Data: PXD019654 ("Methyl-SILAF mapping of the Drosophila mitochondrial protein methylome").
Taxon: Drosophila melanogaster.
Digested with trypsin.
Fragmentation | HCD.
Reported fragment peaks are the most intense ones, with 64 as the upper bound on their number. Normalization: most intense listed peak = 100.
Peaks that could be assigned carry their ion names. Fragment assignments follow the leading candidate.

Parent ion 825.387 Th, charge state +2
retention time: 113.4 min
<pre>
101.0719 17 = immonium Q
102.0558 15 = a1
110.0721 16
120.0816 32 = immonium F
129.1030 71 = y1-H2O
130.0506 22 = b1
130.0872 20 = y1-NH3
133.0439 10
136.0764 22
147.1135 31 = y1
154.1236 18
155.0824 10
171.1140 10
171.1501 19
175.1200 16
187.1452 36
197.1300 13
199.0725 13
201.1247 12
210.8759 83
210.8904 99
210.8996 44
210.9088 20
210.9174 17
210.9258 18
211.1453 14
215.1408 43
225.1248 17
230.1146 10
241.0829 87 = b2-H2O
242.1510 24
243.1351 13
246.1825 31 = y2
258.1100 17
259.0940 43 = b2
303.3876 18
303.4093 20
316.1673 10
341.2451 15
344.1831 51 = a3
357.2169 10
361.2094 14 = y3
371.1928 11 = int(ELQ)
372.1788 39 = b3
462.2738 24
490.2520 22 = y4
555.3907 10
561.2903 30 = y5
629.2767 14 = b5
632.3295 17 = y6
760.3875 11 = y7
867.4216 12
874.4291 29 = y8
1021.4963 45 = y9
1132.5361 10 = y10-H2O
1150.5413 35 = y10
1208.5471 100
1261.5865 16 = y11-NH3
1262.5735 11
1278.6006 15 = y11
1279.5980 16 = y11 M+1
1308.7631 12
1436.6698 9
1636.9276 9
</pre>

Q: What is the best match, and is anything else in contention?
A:
- [+42.0106]-SELQEFNQAAEDVK (99%)

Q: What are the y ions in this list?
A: y1, y2, y3, y4, y5, y6, y7, y8, y9, y10 and y11.

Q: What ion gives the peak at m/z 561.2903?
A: m/z 561.2903 corresponds to y5, i.e. the last 5 residues (AEDVK), charge 1+.

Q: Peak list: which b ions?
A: b1, b2, b3 and b5.